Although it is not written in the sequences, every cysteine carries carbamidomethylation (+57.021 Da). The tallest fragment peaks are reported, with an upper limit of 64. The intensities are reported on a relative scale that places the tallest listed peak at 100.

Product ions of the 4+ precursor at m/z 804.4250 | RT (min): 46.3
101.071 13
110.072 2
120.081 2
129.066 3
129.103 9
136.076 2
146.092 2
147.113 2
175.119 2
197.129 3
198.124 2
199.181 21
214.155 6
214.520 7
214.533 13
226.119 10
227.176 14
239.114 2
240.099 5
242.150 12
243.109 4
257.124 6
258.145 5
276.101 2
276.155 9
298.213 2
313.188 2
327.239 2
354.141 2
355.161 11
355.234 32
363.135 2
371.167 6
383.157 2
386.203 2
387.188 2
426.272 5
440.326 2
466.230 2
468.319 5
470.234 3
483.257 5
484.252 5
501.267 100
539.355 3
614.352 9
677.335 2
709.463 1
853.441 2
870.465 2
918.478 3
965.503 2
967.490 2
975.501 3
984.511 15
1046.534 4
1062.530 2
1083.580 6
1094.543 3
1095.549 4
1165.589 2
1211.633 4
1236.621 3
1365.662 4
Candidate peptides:
* LLQIAGISPHGNALGASM[Oxidation]QQQVNQQIPQEK: strong
Modified residues: oxidation on M18; Chemical formula: C137H228N42O45S; Backbone bonds with an ion: 13 of 29; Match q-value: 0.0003; From protein: ATP-dependent clpX-like chaperone, mitochondrial (CLPX, O76031); Protein positions: 240-269; Neutral mass: 3213.671 Da
Annotation: 147.113 (y(1)); 276.155 (y(2)); 501.267 (y(4)); 614.352 (y(5)); 870.465 (y(7)); 984.511 (y(8)); 1083.580 (y(9)); 1211.633 (y(10)); 227.176 (b(2)); 355.234 (b(3)); 468.319 (b(4)); 539.355 (b(5)); 709.463 (b(7)); 129.103 (y(1)-H2O); 258.145 (y(2)-H2O); 386.203 (y(3)-H2O); 387.188 (y(3)-NH3); 483.257 (y(4)-H2O); 853.441 (y(7)-NH3); 967.490 (y(8)-NH3); 1365.662 (y(26)-NH3²⁺); 199.181 (a(2)); 327.239 (a(3)); 440.326 (a(4)); 129.066 (int(AG)); 198.124 (int(PQ-CO)); 214.155 (int(LQ-CO)); 226.119 (int(PQ)); 242.150 (int(LQ)); 243.109 (int(NQ)); 257.124 (int(QQ)); 276.101 (int(M[Oxidation]Q)); 313.188 (int(QIA)); 355.161 (int(PQE)); 363.135 (int(SM[Oxidation]Q)); 371.167 (int(NQQ)); 426.272 (int(LQIA)); 470.234 (int(QQVN)); 484.252 (int(QQQV)); 101.071 (imm Q); 110.072 (imm H)

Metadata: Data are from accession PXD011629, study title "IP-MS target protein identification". The sample: material: SDS-PAGE gel band of immunoprecipitate; treatment: immunoprecipitation with monoclonal antibody; extract: antibody pull-down, in-gel digest. The digestion used trypsin. The method of fragmentation was HCD.